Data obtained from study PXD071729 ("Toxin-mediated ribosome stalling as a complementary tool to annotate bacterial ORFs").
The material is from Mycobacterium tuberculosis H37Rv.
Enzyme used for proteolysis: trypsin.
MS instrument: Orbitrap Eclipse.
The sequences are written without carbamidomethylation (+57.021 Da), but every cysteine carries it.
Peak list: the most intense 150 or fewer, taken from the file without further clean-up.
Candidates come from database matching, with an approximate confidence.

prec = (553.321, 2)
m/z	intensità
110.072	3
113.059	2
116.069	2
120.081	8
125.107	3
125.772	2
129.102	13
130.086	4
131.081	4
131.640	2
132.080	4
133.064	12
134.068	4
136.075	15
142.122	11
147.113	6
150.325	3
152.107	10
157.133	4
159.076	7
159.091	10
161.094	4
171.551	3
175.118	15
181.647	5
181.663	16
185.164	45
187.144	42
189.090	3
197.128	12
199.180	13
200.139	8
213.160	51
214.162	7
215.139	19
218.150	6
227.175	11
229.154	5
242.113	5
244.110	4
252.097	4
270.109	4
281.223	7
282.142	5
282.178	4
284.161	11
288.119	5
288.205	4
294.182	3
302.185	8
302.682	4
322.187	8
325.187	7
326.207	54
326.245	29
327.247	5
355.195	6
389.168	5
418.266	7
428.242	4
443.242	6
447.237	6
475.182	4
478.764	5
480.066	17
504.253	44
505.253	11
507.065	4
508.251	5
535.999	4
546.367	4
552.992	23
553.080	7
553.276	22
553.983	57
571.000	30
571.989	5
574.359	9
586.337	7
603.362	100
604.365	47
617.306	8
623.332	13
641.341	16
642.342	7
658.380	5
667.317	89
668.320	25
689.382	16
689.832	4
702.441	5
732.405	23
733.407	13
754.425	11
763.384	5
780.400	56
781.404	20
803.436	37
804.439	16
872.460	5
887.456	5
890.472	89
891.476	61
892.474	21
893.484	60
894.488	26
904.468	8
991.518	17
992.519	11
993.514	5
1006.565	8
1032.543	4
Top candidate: VLLLYGSANR
Confidence: very strong, 99%
Share of listed intensity explained: 30%
Protein's organism: Mycobacterium tuberculosis
Identified fragments:
- 136.075: Imm-Y
- 175.118: y1+
- 185.164: a2+
- 213.160: b2+
- 214.162: b2+ isotope
- 326.245: b3+
- 327.247: b3+ isotope
- 504.253: y5+
- 505.253: y5+ isotope
- 667.317: y6+
- 668.320: y6+ isotope
- 780.400: y7+
- 781.404: y7+ isotope
- 893.484: y8+
- 894.488: y8+ isotope
- 1006.565: y9+
Probable co-eluting peptide: LTSAEPALFR/2 at m/z 552.81, with b2+ 215.139, y2+ 322.187, y5+ 603.362, y6+ 732.405, y7+ 803.436, y8+ 890.472, y9+ 991.518